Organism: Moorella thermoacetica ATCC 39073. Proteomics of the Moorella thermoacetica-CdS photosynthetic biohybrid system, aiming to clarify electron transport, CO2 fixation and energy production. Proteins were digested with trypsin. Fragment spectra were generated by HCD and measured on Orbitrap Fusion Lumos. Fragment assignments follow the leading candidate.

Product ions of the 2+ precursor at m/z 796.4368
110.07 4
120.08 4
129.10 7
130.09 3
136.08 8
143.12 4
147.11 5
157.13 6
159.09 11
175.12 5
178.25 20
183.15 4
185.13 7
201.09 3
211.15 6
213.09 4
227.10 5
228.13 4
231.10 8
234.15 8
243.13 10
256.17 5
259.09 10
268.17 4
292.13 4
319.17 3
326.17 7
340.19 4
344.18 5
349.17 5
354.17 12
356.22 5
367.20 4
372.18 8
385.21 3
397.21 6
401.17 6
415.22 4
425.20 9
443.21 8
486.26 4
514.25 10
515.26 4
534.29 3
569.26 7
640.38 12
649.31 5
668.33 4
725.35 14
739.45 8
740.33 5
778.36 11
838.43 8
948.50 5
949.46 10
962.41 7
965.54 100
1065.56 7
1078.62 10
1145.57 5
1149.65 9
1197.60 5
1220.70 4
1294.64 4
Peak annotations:
175.12  y_1
640.38  y_6
739.45  y_7
965.54  y_9
1078.62  y_10
1149.65  y_11
1220.70  y_12
259.09  b_2
372.18  b_3
443.21  b_4
514.25  b_5
354.17  b_3-H2O
425.20  b_4-H2O
231.10  a_2
344.18  a_3
486.26  a_5
183.15  int. IP-CO
211.15  int. IP
227.10  int. PE
243.13  int. EL
256.17  int. LAA
268.17  int. VPA
326.17  int. PEV
340.19  int. IPE
385.21  int. ELAA
397.21  int. EVPA
ID: EELAAIPEVPASPLR (prob. 0.99)
Theoretical neutral mass: 1590.8617 Da | Error: -1.7 ppm | Matched intensity: 55% | Backbone bonds with an ion: 8 of 14 | Measured neutral mass: 1590.859 Da | Residues whose order the peaks leave open: P7-E8, P10-L14
Probable second peptide in the scan: LATELVQLGVGYDSK [z=2] - y_1 147.11, b_2 185.13, y_2 234.15, y_3 349.17, b_4 415.22, y_5 569.26, y_7 725.35, y_8 838.43, y_10 1065.56